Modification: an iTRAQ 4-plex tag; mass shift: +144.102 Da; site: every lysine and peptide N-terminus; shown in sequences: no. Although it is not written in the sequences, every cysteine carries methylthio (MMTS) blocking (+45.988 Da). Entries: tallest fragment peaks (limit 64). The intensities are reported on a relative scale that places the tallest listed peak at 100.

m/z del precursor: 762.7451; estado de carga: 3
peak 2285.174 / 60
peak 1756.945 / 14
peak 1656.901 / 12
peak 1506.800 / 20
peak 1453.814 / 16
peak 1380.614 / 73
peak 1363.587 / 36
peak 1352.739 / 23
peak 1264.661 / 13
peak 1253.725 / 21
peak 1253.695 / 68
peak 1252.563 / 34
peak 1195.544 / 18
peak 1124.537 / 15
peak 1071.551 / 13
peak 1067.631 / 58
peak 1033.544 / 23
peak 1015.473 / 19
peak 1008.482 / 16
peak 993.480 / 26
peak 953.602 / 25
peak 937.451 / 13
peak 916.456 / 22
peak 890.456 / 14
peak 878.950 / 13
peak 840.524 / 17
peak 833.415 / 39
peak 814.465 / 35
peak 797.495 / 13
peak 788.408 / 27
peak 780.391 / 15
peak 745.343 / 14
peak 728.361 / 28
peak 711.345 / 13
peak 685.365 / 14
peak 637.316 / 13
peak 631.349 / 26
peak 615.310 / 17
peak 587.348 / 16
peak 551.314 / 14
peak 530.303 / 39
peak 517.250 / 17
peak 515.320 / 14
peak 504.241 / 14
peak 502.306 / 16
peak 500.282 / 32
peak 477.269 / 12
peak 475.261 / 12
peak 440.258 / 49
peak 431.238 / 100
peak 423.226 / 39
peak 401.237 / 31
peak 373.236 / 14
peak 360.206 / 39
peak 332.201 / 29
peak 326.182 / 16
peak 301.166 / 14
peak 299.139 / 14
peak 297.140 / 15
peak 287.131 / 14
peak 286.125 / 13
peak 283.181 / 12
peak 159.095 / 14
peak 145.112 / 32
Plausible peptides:
- SGAAVTSDTVWNLKQPPAR 99%
Chemical formula: C95[13C]6H164N28[15N]2O30; Calculated monoisotopic mass: 2285.2372 Da; Error: -10.4 ppm; Cleavages seen: 10 of 18; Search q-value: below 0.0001; Observed mass: 2285.213 Da
Fragment annotation:
peak 2285.174 / 60 [?]
peak 1756.945 / 14 [y14]
peak 1656.901 / 12 [?]
peak 1506.800 / 20 [?]
peak 1453.814 / 16 [y11]
peak 1380.614 / 73 [?]
peak 1363.587 / 36 [?]
peak 1352.739 / 23 [?]
peak 1264.661 / 13 [?]
peak 1253.725 / 21 [y9]
peak 1253.695 / 68 [?]
peak 1252.563 / 34 [?]
peak 1195.544 / 18 [?]
peak 1124.537 / 15 [?]
peak 1071.551 / 13 [?]
peak 1067.631 / 58 [y8]
peak 1033.544 / 23 [b10]
peak 1015.473 / 19 [?]
peak 1008.482 / 16 [?]
peak 993.480 / 26 [?]
peak 953.602 / 25 [y7]
peak 937.451 / 13 [?]
peak 916.456 / 22 [b9-H2O]
peak 890.456 / 14 [?]
peak 878.950 / 13 [?]
peak 840.524 / 17 [y6]
peak 833.415 / 39 [b8]
peak 814.465 / 35 [?]
peak 797.495 / 13 [?]
peak 788.408 / 27 [?]
peak 780.391 / 15 [?]
peak 745.343 / 14 [?]
peak 728.361 / 28 [?]
peak 711.345 / 13 [?]
peak 685.365 / 14 [?]
peak 637.316 / 13 [?]
peak 631.349 / 26 [b6]
peak 615.310 / 17 [?]
peak 587.348 / 16 [?]
peak 551.314 / 14 [?]
peak 530.303 / 39 [b5]
peak 517.250 / 17 [?]
peak 515.320 / 14 [?]
peak 504.241 / 14 [?]
peak 502.306 / 16 [?]
peak 500.282 / 32 [?]
peak 477.269 / 12 [?]
peak 475.261 / 12 [?]
peak 440.258 / 49 [y4]
peak 431.238 / 100 [b4]
peak 423.226 / 39 [?]
peak 401.237 / 31 [?]
peak 373.236 / 14 [?]
peak 360.206 / 39 [b3]
peak 332.201 / 29 [a3]
peak 326.182 / 16 [y3-NH3]
peak 301.166 / 14 [?]
peak 299.139 / 14 [?]
peak 297.140 / 15 [?]
peak 287.131 / 14 [?]
peak 286.125 / 13 [?]
peak 283.181 / 12 [?]
peak 159.095 / 14 [?]
peak 145.112 / 32 [?]

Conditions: Sample: Acidithiobacillus ferrooxidans ATCC 53993. Digestion enzyme: trypsin. The mass spectrometer was TripleTOF 5600.